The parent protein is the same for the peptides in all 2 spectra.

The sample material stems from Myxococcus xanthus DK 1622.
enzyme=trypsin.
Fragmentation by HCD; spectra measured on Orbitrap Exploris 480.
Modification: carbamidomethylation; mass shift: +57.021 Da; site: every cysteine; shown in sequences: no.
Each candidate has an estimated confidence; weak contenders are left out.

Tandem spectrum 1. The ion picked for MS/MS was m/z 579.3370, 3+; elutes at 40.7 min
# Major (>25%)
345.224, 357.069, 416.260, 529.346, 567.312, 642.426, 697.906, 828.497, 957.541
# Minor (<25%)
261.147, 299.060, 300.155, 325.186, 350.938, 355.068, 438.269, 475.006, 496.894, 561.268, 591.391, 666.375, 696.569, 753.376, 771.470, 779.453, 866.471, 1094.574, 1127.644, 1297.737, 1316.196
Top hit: EVLPGLGLEGELLAGIR (prob. 0.99)
Fragment annotation: internal-GLE at 300.16, internal-PGLG at 325.19, y3 at 345.22, y4 at 416.26, internal-PGLGL at 438.27, y5 at 529.35, internal-PGLGLE at 567.31, y6 at 642.43, b7 at 666.38, y14^2 at 697.91, y7 at 771.47, b8 at 779.45, y8 at 828.50, y9 at 957.54, b11 at 1094.57, y11 at 1127.64, y13 at 1297.74

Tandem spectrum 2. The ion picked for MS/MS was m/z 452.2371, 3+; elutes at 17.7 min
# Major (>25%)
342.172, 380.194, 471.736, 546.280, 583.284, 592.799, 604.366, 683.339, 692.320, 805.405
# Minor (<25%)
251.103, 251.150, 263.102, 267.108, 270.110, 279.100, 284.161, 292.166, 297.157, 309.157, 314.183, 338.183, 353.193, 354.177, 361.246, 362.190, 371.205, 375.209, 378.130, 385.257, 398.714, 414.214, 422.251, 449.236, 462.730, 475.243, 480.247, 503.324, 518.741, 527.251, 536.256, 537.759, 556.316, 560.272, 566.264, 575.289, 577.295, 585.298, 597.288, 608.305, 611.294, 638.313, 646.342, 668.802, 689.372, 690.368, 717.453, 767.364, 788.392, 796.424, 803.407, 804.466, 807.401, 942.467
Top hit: GLLEHLDQSNTK (prob. 0.99)
Fragment annotation: internal-LEH at 380.19, y4 at 449.24, y8-H2O^2 at 462.73, y8^2 at 471.74, y9-H2O^2 at 527.25, y9^2 at 536.26, y5-NH3 at 560.27, y5 at 577.30, y10^2 at 592.80, y6 at 692.32, y7 at 805.41, y8 at 942.47
Probable co-eluting peptide: KGQGPDFDYLHAHYR (4+, m/z 451.72): b3 at 314.18, y2 at 338.18, b4 at 371.21, y3 at 475.24, y4 at 546.28, b6 at 583.28, y5 at 683.34, y6 at 796.42

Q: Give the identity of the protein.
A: Desaturase (MXAN_2696, Q1D8W0).

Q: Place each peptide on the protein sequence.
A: GLLEHLDQSNTK (328-339), EVLPGLGLEGELLAGIR (493-509).

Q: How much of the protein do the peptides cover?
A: The protein has 526 residues and they cover 29 of them (6%).